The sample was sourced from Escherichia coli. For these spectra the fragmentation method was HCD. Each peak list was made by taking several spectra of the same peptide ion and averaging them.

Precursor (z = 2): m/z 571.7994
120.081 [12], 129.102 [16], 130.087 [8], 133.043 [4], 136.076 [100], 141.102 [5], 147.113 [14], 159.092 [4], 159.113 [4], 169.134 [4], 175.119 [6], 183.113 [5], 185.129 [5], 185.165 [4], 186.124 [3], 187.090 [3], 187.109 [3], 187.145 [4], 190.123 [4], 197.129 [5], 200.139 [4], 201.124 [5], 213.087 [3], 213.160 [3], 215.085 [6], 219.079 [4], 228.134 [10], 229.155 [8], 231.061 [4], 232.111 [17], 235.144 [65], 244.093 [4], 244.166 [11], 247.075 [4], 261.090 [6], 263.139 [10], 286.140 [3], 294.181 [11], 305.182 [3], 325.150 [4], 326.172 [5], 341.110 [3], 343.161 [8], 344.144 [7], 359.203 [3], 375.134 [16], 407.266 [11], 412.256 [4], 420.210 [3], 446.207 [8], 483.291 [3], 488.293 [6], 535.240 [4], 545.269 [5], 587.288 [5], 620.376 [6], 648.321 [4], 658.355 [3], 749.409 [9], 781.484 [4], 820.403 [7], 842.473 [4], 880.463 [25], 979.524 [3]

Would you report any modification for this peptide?
None to report.

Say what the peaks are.
147.113 y1
294.181 y2
407.266 y3
620.376 y5
880.463 y7
979.524 y8
263.139 b2
129.102 y1-H2O
130.087 y1-NH3
235.144 a2
185.165 internal VL-CO
213.160 internal VL
244.093 internal EN
261.090 internal ME
325.150 internal ENV-H2O
343.161 internal ENV
375.134 internal MEN
120.081 immonium F
136.076 immonium Y

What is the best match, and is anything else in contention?
YVMENVLFK (99%)